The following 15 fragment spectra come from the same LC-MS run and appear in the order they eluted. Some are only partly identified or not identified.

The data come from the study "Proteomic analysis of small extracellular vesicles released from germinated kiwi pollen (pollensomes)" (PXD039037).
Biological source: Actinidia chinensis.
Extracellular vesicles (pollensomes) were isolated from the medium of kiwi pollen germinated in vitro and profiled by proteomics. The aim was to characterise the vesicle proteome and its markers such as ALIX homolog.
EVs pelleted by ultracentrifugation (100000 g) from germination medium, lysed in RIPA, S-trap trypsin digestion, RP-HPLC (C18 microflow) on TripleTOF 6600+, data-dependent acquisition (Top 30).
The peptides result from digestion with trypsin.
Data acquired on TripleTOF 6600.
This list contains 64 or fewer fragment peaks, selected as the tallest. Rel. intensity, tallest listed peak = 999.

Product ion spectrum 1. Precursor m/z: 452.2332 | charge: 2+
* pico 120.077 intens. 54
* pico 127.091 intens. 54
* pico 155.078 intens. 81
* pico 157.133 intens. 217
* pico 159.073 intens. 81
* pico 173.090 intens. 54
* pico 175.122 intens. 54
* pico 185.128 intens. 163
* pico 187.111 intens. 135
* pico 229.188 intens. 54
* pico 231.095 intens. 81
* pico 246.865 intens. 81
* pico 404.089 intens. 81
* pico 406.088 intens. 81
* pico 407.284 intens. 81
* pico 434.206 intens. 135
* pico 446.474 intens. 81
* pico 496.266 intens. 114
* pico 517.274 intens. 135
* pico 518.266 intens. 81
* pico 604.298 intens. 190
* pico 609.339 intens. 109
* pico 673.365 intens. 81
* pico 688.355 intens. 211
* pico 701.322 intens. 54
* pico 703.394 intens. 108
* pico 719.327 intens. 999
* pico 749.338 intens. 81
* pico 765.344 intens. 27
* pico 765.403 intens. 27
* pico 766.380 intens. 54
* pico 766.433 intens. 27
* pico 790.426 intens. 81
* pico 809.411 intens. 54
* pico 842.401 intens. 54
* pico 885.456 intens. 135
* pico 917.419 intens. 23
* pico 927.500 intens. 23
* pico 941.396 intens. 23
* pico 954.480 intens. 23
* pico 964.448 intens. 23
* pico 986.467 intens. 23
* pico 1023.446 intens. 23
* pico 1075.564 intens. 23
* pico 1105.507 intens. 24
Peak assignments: a2 at 157.133; y1 at 175.122; b2 at 185.128; y4 at 517.274; y5 at 604.298; y6-H2O at 701.322; y6 at 719.327
Best match: ALDSDNLR
Chance of being right: 55%
Observed mass: 902.452 Da

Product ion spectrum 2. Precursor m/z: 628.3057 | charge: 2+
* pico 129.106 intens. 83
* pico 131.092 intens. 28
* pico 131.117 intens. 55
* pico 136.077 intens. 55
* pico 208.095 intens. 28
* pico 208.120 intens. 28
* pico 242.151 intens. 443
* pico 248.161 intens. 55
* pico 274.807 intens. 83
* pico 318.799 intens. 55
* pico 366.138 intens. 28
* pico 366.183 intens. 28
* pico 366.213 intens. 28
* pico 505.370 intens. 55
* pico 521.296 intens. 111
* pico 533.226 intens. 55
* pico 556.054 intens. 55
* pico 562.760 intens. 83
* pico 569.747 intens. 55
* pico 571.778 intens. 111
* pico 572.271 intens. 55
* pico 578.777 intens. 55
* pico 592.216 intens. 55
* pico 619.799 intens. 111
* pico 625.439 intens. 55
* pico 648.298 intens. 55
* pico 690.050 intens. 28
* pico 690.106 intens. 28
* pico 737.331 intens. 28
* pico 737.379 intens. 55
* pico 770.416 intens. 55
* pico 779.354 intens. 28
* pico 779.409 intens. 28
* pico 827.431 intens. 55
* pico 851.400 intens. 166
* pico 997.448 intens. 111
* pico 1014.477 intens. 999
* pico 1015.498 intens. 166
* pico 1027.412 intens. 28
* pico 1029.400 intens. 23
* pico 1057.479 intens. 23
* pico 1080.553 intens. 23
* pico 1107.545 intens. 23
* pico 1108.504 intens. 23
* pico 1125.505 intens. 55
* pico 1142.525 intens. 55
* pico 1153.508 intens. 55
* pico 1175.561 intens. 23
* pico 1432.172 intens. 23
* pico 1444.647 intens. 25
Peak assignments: none
Best match: unassigned
Observed mass: 1254.597 Da

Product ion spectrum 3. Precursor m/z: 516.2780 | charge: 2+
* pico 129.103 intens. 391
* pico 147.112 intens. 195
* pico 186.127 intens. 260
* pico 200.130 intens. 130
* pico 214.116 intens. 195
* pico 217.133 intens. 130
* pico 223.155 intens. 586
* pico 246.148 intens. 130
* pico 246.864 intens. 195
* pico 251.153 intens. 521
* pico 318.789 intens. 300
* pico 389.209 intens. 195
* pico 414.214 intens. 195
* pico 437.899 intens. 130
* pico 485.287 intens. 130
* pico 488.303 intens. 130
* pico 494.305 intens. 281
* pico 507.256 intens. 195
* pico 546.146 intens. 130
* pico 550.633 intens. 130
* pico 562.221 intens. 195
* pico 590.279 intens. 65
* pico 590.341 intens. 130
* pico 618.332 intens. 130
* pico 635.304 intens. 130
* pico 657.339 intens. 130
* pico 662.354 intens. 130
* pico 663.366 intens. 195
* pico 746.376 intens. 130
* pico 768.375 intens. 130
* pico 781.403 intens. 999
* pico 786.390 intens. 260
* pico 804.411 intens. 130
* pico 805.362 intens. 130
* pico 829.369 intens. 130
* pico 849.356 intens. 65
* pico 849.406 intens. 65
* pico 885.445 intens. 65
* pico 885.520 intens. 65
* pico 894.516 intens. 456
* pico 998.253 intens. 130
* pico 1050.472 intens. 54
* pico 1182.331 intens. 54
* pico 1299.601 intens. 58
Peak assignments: y1-H2O at 129.103; y1 at 147.112; a2 at 223.155; b2 at 251.153; b3 at 414.214; b6 at 657.339; b7-H2O at 768.375; y7 at 781.403; b7 at 786.390; b8 at 885.445
Best match: HIYSGVEVK
Chance of being right: 70%
Observed mass: 1030.541 Da

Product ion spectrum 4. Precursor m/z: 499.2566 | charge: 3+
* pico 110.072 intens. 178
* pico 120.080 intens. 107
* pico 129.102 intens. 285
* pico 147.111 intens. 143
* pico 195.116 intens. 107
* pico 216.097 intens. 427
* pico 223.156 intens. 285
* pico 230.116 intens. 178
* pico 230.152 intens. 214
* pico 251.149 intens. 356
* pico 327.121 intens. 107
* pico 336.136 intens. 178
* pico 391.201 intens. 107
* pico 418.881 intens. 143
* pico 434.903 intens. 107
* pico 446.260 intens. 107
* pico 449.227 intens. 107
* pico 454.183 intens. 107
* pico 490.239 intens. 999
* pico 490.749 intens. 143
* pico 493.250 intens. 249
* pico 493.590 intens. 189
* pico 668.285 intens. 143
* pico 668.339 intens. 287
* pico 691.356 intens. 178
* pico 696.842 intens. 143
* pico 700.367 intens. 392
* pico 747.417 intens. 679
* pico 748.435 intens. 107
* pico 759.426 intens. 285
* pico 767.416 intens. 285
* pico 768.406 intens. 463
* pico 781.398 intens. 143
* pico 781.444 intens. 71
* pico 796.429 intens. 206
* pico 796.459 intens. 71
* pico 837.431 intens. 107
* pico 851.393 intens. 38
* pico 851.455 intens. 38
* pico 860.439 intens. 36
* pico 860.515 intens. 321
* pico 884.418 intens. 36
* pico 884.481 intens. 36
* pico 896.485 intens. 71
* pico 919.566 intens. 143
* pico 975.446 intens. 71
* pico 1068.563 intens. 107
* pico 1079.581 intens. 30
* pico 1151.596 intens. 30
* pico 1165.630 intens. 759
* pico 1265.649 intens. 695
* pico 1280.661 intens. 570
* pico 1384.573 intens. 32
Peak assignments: imm. H at 110.072; b2 at 216.097; parent-H2O^3 at 493.250; y13^2 at 691.356; y7 at 759.426; y8 at 896.485; y10 at 1068.563; y11 at 1165.630; y12 at 1280.661
Best match: NTDPTAHAEVTAIR
Chance of being right: 35%
Observed mass: 1494.748 Da

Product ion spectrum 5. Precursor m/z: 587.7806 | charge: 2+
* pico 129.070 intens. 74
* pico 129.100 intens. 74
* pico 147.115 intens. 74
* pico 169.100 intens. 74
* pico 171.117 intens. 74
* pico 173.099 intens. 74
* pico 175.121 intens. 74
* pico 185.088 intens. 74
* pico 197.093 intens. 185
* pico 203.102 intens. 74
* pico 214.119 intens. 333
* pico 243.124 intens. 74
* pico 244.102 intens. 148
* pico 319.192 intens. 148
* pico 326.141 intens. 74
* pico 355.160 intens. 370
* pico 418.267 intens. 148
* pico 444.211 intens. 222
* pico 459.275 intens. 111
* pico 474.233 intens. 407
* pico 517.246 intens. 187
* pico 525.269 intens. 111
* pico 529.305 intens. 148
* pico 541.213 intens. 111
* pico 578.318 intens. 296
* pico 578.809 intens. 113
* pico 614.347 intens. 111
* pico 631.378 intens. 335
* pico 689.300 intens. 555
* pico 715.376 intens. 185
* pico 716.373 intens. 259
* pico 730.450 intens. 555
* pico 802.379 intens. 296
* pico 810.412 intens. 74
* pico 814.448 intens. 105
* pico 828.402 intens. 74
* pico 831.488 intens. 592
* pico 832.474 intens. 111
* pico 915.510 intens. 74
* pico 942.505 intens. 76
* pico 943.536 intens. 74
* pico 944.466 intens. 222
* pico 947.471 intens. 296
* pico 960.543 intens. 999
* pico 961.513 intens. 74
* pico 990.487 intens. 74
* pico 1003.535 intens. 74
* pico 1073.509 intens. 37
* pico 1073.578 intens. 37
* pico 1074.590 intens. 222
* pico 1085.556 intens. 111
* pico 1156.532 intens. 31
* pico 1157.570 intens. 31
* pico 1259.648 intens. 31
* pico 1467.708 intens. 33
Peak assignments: y1 at 175.121; a2 at 203.102; b4-H2O at 355.160; y4 at 517.246; b6-H2O at 525.269; y6 at 689.300; y7 at 802.379; y9 at 944.466
Best match: ETAALGDPNMR
Chance of being right: 70%
Observed mass: 1173.547 Da

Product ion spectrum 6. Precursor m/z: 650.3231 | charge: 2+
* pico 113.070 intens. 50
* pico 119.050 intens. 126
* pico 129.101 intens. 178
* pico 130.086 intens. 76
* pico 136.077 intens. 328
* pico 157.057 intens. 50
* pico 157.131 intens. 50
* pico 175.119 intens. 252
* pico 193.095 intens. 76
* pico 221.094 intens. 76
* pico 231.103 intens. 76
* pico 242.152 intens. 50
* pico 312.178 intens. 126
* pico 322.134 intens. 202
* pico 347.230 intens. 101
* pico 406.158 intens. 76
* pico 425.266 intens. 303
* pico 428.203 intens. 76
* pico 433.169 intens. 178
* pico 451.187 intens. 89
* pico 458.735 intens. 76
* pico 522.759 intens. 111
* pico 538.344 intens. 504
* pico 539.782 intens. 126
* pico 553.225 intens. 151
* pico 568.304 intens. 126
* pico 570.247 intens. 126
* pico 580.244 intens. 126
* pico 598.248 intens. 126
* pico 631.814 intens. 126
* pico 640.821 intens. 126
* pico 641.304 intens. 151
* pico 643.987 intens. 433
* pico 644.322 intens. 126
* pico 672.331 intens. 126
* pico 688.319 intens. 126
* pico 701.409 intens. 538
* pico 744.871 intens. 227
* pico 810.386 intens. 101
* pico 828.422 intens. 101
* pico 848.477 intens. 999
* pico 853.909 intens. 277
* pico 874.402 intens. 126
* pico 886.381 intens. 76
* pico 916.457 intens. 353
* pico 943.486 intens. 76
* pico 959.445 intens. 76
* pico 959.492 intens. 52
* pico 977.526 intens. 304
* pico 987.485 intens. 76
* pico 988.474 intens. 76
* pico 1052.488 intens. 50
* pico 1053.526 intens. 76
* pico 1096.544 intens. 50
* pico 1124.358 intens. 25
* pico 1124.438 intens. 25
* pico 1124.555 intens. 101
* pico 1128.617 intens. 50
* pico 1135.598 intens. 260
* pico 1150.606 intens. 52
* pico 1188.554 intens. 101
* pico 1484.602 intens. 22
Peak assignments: y1 at 175.119; y2 at 312.178; y3 at 425.266; b8 at 988.474
Best match: KAC[Carbamidomethyl]LNC[Carbamidomethyl]QIHR
Chance of being right: 30%
Observed mass: 1298.632 Da

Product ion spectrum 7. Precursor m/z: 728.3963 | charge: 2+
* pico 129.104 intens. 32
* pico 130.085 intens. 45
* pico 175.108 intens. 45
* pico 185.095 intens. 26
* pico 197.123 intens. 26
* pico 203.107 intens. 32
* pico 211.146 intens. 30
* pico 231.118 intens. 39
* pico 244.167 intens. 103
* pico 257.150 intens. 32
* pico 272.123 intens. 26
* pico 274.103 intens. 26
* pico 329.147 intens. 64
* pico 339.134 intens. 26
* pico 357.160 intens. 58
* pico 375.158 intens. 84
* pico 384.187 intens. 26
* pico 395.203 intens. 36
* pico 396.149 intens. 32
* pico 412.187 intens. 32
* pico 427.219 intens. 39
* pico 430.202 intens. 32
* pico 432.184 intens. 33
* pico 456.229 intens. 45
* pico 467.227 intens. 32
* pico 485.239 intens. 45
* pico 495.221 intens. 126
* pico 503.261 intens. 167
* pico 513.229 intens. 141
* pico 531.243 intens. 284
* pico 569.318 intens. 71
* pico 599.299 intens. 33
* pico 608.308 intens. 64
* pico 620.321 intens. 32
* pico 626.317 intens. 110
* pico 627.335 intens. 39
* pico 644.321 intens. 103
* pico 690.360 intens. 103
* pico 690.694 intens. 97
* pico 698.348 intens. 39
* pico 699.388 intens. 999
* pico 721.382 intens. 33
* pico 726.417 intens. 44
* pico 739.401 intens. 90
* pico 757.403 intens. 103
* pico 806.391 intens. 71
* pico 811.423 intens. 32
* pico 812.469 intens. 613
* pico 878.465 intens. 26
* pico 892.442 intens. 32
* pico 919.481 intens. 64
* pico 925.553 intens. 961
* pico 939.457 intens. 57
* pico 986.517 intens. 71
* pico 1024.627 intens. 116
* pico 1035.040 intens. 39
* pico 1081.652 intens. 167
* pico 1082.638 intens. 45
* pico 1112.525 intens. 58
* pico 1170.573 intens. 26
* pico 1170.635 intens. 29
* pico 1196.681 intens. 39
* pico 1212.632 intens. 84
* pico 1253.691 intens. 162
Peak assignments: none
Best match: no reliable match
Observed mass: 1454.778 Da

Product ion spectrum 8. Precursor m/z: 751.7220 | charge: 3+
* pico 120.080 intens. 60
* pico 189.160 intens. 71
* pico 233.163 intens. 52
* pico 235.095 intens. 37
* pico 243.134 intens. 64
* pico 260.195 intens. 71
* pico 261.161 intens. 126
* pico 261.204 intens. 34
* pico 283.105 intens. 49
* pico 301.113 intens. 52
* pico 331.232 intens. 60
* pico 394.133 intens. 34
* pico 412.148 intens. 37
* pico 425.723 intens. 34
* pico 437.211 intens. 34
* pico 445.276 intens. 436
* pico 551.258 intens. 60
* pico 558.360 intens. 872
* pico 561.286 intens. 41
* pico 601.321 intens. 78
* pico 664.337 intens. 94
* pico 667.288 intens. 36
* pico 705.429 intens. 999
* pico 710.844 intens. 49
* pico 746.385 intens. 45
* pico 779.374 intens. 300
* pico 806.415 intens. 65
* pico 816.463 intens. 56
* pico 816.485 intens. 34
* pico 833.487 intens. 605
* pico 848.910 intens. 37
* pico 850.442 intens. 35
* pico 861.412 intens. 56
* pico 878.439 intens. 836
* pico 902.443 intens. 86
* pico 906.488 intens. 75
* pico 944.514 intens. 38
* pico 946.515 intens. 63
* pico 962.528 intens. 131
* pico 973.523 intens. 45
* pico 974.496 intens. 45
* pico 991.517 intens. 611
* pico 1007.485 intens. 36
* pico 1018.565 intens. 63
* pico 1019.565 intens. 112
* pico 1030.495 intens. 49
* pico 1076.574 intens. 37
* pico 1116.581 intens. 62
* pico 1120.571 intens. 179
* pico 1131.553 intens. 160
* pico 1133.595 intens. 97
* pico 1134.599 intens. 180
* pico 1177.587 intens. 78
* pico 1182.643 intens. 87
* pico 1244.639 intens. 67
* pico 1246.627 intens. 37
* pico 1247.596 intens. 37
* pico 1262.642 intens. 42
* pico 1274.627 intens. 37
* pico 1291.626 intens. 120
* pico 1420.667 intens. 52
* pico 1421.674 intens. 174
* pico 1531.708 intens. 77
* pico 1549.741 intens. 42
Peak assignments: none
Best match: no confident match
Observed mass: 2252.144 Da

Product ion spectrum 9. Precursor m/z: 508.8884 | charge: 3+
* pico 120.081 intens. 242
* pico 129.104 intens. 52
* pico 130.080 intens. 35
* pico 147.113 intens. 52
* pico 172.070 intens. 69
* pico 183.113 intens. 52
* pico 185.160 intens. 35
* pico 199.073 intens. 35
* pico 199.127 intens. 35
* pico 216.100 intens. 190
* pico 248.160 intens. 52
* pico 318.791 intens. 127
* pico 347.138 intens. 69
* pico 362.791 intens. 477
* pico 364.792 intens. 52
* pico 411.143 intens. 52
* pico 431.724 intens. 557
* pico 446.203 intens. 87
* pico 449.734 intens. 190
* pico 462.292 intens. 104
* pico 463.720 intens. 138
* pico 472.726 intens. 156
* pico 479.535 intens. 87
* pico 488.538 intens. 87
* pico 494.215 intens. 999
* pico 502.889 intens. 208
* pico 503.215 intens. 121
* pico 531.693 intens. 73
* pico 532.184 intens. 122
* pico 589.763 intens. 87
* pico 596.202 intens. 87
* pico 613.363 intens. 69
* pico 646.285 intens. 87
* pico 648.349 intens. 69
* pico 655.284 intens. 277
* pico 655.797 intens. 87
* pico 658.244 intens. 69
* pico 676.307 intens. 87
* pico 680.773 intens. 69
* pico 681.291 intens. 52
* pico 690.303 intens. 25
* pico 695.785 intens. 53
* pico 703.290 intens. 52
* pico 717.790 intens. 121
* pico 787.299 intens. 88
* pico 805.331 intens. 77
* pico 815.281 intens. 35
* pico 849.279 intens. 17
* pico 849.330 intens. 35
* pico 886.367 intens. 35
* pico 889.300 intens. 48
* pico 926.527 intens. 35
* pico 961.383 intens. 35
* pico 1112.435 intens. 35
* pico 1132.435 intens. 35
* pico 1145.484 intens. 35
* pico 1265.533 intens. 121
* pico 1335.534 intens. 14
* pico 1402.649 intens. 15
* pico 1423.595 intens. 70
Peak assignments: none
Best match: unidentified
Observed mass: 1523.643 Da

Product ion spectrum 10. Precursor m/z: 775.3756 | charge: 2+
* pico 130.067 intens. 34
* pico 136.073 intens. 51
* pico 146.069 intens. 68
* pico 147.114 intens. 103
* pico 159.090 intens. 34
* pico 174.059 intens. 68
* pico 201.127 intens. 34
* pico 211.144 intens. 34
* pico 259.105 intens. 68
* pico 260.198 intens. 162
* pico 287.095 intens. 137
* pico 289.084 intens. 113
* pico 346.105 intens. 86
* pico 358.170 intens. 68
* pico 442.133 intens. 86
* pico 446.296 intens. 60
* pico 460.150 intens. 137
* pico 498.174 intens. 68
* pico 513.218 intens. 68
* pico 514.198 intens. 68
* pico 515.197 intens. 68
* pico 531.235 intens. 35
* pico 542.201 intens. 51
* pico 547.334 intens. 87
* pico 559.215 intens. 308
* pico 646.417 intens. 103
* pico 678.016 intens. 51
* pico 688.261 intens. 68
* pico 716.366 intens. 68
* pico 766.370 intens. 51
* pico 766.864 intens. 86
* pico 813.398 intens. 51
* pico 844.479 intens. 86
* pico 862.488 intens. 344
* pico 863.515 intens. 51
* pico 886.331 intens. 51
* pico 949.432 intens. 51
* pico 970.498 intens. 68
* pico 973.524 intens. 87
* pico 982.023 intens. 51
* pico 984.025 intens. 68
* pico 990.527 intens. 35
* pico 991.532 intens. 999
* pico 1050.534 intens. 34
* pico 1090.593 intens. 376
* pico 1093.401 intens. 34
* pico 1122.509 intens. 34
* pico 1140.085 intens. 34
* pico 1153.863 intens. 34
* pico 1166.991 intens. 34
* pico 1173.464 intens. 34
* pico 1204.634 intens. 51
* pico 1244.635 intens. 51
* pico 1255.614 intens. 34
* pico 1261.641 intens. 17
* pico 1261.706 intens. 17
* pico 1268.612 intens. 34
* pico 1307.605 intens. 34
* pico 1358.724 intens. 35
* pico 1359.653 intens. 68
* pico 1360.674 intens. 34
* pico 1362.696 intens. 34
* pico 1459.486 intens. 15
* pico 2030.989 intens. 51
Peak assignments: none
Best match: no peptide assigned
Observed mass: 1548.737 Da

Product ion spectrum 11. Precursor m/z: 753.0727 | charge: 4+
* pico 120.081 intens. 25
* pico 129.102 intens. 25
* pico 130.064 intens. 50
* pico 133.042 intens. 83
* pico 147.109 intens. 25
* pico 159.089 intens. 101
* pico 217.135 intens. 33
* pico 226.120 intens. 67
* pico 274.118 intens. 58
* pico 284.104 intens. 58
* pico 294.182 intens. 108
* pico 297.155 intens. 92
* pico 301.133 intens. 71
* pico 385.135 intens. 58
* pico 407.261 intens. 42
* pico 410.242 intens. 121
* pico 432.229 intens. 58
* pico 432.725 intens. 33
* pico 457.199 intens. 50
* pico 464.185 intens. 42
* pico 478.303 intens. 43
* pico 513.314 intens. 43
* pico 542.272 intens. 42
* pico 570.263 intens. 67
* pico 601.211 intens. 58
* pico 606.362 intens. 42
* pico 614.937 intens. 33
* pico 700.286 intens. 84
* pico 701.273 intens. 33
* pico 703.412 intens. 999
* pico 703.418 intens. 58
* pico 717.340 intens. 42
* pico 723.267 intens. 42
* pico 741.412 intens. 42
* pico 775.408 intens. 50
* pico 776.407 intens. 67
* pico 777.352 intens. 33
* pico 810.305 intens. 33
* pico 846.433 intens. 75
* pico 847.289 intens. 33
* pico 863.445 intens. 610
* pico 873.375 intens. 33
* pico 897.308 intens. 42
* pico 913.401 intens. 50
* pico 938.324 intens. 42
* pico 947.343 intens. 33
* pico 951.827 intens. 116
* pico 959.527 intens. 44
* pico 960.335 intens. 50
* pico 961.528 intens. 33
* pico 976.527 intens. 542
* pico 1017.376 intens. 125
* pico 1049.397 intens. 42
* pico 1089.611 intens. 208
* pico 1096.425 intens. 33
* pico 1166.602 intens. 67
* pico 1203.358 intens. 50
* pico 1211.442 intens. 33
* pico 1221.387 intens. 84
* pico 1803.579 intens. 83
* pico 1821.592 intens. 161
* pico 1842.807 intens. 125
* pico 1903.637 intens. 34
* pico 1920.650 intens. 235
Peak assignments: none
Best match: unidentified
Observed mass: 3008.262 Da

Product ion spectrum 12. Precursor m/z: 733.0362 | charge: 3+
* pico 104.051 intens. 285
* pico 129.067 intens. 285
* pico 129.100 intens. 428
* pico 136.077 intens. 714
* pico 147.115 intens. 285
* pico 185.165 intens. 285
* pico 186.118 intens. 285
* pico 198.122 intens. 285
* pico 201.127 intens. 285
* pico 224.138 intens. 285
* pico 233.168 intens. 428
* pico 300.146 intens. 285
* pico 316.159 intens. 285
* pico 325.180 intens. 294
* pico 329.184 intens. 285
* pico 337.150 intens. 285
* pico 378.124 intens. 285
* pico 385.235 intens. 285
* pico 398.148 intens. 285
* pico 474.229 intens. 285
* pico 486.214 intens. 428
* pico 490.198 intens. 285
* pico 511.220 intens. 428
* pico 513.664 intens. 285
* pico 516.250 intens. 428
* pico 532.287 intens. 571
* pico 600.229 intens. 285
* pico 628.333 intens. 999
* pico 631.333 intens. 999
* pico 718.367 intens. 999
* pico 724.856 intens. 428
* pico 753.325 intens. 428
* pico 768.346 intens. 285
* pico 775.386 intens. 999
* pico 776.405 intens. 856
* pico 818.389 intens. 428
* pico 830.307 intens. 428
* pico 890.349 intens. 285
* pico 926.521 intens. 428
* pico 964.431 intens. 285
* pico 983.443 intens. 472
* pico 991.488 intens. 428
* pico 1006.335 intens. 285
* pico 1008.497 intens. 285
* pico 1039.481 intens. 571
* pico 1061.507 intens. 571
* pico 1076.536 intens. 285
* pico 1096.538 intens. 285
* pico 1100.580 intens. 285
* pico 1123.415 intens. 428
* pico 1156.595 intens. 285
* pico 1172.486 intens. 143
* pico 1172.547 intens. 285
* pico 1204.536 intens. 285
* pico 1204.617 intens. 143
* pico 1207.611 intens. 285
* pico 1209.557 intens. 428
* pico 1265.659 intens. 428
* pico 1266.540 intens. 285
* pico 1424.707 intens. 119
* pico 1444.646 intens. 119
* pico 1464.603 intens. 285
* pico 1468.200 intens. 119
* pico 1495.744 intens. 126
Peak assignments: none
Best match: unidentified
Observed mass: 2196.087 Da

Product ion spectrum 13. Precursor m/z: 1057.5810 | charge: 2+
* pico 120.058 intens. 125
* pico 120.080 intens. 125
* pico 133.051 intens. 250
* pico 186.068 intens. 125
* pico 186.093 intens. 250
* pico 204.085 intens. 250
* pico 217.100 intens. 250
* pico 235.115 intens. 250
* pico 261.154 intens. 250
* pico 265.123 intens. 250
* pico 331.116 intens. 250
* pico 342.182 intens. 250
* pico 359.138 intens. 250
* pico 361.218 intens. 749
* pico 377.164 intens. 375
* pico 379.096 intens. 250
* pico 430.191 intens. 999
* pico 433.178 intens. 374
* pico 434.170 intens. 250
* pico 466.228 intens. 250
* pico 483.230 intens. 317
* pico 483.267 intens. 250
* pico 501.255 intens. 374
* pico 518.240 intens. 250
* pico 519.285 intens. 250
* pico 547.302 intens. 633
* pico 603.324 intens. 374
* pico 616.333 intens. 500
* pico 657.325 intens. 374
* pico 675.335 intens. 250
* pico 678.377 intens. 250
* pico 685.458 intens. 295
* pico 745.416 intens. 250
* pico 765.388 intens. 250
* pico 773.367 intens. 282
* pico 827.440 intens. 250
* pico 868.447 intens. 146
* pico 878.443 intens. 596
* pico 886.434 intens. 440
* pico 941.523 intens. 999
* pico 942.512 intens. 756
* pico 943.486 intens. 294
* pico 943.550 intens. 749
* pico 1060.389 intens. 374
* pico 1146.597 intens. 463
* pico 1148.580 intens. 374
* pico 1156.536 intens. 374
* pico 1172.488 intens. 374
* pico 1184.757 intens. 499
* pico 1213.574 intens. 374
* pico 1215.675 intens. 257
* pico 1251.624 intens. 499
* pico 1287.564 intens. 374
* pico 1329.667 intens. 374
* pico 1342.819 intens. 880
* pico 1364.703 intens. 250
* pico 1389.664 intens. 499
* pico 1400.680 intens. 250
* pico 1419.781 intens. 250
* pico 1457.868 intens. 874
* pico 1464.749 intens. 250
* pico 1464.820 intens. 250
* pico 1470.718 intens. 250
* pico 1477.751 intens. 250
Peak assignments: b4 at 430.191; b7 at 657.325; y7 at 685.458; y20-NH3^2 at 941.523; y12 at 1184.757; b13-H2O at 1213.574; y14 at 1342.819; y15 at 1457.868
Best match: SQDVVAGDGTTTVVVIAGALLK
Chance of being right: 25%
Observed mass: 2113.147 Da

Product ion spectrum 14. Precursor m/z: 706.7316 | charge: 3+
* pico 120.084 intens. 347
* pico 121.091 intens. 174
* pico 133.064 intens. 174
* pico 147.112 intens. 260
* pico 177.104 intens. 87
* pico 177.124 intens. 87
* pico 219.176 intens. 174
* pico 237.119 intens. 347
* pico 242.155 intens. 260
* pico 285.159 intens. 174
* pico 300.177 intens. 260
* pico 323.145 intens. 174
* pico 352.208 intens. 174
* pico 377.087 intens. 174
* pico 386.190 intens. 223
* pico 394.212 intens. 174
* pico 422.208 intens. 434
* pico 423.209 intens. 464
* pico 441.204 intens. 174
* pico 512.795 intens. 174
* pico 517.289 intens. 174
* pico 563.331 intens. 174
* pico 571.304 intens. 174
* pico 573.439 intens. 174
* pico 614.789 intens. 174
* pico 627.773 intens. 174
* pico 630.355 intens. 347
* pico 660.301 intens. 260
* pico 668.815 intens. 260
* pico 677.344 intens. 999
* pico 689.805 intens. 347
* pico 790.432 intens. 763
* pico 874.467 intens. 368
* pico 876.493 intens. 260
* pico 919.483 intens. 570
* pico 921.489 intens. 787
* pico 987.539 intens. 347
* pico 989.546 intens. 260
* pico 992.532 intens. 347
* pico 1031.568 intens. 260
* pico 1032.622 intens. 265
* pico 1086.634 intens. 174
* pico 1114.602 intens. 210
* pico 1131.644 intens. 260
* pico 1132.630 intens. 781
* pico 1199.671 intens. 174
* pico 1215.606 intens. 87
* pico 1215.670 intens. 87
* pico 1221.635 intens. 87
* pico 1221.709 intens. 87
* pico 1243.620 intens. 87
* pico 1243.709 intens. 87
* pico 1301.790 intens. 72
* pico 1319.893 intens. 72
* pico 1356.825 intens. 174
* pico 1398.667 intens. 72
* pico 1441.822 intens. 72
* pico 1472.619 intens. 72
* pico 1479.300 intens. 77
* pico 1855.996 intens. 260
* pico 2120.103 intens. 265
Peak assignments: none
Best match: unassigned
Observed mass: 2117.173 Da

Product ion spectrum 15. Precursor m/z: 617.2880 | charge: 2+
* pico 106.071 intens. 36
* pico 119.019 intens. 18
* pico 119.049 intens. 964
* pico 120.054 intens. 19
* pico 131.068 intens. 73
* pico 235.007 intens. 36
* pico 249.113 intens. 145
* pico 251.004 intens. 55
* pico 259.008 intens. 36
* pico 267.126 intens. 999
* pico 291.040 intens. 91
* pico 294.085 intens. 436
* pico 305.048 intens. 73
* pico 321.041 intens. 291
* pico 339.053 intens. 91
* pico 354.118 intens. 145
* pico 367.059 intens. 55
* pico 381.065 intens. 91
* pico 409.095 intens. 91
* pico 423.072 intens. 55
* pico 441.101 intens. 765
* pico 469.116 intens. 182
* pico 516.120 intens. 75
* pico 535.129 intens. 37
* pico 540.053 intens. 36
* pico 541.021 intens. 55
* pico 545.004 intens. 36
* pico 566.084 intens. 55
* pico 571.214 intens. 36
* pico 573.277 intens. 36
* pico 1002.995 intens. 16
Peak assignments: none
Best match: no reliable match
Observed mass: 1232.561 Da